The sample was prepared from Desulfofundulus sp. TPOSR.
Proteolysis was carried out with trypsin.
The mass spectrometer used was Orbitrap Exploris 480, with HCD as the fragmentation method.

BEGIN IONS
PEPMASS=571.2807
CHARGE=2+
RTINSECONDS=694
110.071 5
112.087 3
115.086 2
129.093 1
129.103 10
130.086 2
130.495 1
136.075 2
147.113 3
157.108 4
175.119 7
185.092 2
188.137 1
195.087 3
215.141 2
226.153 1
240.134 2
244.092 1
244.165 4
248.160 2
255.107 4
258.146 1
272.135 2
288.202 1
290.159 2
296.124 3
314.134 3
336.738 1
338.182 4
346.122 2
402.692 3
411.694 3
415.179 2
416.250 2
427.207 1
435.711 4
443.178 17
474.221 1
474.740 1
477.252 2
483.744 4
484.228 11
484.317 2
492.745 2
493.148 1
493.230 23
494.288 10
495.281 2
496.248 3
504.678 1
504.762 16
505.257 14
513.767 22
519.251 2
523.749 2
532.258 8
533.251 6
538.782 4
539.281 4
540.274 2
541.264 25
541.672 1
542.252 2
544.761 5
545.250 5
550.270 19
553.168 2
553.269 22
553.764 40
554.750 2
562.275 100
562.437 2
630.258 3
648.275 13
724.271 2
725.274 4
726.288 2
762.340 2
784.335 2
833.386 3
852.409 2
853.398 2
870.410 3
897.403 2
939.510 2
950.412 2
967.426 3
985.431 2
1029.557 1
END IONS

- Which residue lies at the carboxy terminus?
  That is arginine (R).

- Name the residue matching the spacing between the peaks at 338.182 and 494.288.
  The gap equals 156.106 and corresponds to arginine (R), which has a residue mass of 156.101.

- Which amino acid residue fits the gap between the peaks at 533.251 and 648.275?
  The residue mass of aspartate (D) is 115.027, which matches the gap of 115.024.

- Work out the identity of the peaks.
  parent-18^2 = 562.275, y7^2 = 513.767, y7-18^2 = 504.762, y7-17^2 = 505.257, b5 = 648.275, b7^2 = 484.228, y3 = 494.288, y1 = 175.119, b4 = 533.251, y1-18 = 157.108, y2 = 338.182, y6^2 = 435.711, b2-17 = 255.107, b7 = 967.426, y6 = 870.410, Imm-R-17 = 112.087, b6^2 = 402.692, b5-18 = 630.258, Imm-Y = 136.075, y6-18 = 852.409, y3-17 = 477.252, b7-17 = 950.412, y6-17 = 853.398, b2 = 272.135, y6-17^2 = 427.207

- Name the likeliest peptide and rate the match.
  DRNFDRYR - 95%